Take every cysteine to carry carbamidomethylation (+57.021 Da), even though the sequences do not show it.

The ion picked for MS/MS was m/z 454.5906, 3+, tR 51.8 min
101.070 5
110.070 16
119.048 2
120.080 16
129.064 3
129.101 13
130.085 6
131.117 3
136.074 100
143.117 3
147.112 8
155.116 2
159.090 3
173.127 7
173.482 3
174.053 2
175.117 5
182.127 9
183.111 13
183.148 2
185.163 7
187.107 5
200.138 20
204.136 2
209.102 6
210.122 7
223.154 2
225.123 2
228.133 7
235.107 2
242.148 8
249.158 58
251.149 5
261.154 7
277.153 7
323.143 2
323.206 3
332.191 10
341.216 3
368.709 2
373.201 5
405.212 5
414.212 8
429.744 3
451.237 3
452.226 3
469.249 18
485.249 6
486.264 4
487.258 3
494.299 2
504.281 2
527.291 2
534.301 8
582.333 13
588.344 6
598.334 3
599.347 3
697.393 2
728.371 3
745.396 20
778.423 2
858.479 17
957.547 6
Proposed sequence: YIQVIYLHANK
Confidence: confident
Mods: none | Molecular formula: C65H100N16O16 | Calculated monoisotopic mass: 1360.7503 Da | Mass error: -0.3 ppm | Explained intensity: 76% | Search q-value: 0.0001 | Neutral mass: 1360.750 Da | Order not shown by the fragments: Y1-I2
Peak annotations: 136.074 Y immonium; 249.158 a2; 745.396 y6; 200.138 int. QV-CO; 469.249 y4; 858.479 y7; 110.070 H immonium; 582.333 y5; 129.101 y1-H2O; 332.191 y3; 414.212 int. YLH; 147.112 y1; 242.148 int. IQ; 228.133 int. QV; 277.153 b2; 261.154 y2; 209.102 int. HA; 485.249 int. YLHA; 957.547 y8; 130.085 y1-NH3; 101.070 Q immonium; 373.201 y6^2; 405.212 b3; 251.149 int. LH; 486.264 b4-H2O; 341.216 int. IQV; 452.226 y4-NH3; 429.744 y7^2; 451.237 y4-H2O; 487.258 b4-NH3; 599.347 b5-H2O; 728.371 y6-NH3; 527.291 int. IYLH; 223.154 int. LH-CO; 323.143 int. HAN; 504.281 b4

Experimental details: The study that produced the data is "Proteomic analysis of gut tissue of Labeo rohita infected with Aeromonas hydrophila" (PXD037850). The sample was prepared from Labeo rohita. Sample details: material: intestine tissue; treatment: vehicle (PBS injection); time: 48 hours post infection. Digestion enzyme: trypsin. Spectra were recorded on Orbitrap Fusion using HCD fragmentation.